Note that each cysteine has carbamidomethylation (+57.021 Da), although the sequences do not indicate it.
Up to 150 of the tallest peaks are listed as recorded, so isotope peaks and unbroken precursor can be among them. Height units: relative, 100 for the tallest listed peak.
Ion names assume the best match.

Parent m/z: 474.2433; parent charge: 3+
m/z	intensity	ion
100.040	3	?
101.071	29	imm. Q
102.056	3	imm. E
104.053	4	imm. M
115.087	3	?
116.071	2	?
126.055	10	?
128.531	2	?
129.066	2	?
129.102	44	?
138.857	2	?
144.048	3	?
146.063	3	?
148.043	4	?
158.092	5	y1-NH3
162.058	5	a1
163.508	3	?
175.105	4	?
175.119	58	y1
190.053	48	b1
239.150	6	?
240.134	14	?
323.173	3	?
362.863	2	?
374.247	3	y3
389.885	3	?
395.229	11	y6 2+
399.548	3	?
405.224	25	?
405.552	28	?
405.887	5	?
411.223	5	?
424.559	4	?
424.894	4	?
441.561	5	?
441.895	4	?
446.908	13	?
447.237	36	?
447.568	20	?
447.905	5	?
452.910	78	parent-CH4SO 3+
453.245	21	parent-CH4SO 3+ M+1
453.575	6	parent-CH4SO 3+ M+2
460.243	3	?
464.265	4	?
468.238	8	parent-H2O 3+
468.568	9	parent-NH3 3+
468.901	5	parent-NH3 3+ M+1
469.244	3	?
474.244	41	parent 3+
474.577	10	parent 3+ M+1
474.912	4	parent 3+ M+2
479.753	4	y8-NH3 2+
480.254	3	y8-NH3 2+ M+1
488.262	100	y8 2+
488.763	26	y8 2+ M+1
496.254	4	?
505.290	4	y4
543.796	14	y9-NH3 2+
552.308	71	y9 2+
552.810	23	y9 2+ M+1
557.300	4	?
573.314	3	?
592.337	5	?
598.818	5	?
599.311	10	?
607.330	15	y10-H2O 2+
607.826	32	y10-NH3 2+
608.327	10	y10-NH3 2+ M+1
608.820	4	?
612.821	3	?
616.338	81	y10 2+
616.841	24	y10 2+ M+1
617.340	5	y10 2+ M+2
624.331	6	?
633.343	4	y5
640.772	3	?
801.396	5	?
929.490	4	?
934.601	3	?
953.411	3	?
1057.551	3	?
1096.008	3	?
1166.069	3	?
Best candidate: [Acetyl]-M[Oxidation]QKGERQMAKR (99%)
PTMs: acetylation on the N-terminus and oxidation on M1
Calculated mass: 1419.7075 Da
Mass error: +0.4 ppm
Bond coverage: 8 of 10
Taxon: Homo sapiens

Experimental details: Sampled organism(s): Homo sapiens. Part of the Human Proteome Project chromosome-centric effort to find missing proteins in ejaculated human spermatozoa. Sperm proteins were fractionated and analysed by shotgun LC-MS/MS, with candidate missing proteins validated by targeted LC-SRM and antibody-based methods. Cleavage enzyme: trypsin. The spectra were recorded with HCD fragmentation.